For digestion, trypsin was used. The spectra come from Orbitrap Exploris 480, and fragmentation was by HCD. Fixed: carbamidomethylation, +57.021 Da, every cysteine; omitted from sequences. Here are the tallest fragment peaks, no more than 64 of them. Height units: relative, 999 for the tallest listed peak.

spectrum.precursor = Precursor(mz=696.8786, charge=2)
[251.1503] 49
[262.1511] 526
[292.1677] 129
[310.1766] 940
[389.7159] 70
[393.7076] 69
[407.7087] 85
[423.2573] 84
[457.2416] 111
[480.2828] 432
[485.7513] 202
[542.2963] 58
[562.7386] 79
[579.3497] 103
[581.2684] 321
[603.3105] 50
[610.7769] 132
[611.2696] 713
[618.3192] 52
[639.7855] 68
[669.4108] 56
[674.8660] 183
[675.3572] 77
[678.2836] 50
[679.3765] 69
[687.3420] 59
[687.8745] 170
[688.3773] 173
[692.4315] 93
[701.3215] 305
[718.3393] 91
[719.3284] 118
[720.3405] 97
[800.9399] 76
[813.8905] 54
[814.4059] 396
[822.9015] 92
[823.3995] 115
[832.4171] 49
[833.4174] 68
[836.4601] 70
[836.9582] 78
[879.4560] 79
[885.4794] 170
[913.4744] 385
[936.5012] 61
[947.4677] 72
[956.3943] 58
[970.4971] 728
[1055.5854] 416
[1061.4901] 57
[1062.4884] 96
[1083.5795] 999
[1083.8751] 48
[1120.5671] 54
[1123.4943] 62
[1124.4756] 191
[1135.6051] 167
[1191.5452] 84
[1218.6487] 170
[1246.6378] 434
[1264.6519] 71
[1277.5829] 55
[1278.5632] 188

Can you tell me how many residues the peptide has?
Length: 13 residues.

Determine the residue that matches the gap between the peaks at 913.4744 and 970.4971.
Between the peaks lies a gap of 57.0227, matching glycine (G), for which the residue mass is 57.0215.

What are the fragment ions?
292.1677  y2-H2O
310.1766  y2
407.7087  b8++
423.2573  y3
457.2416  b9++
480.2828  y4
485.7513  b10++
542.2963  b11++
579.3497  y5
687.8745  p-H2O++
688.3773  p-H2O++ isotope
692.4315  y6
701.3215  b7
814.4059  b8
885.4794  a9
913.4744  b9
970.4971  b10
1055.5854  a11
1083.5795  b11
1135.6051  y11
1218.6487  a12
1246.6378  b12

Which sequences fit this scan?
TREGGAELVGLYK - 0.99

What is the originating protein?
Malate dehydrogenase (mdh, Q6ZZC6), residues 215 to 227.

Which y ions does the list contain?
y2, y3, y4, y5, y6 and y11.

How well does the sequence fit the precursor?
Against the calculated m/z of 696.8777, the error is +1.3 ppm.

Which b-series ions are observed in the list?
b7, b8, b9, b10, b11 and b12.